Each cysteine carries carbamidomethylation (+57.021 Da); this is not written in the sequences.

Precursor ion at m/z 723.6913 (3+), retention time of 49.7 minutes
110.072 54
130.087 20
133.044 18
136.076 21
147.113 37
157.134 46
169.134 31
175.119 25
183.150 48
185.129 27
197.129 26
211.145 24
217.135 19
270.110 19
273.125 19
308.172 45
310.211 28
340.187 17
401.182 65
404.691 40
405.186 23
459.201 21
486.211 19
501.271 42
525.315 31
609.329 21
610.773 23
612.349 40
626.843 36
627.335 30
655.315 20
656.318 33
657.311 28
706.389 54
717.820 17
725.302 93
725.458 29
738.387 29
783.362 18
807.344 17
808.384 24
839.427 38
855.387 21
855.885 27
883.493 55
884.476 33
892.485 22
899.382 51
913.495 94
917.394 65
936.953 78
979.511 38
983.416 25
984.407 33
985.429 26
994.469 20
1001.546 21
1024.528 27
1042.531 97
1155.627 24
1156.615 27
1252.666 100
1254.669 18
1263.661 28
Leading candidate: VAHSFNCTPIEGMLSHQLK
Estimated confidence: secure, 99%
Modifications: only the fixed ones; Calculated monoisotopic mass: 2168.0507 Da; Bonds covered: 9 of 18; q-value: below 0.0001; From protein: Proliferation-associated protein 2G4 (PA2G4, Q9UQ80); Protein positions: 173-191; Order not fixed by the main ion series: V1-H3, S4-N6, C7-T8, G12-L14, H16-L18
Ion assignments:
147.113 y1
525.315 y4
612.349 y5
913.495 y8
1042.531 y9
1155.627 y10
1252.666 y11
626.843 y11^2+
308.172 b3
656.318 b6
917.394 b8
459.201 b8^2+
130.087 y1-NH3
1024.528 y9-H2O
899.382 b8-H2O
340.187 PIE internal
486.211 HSFN internal
110.072 Imm-H
133.044 Imm-C(cam)

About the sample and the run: Source species: Homo sapiens. Recorded for this sample: material: skin. Peptides were produced with trypsin as the protease. MS/MS on Orbitrap Exploris 480, fragmentation by HCD.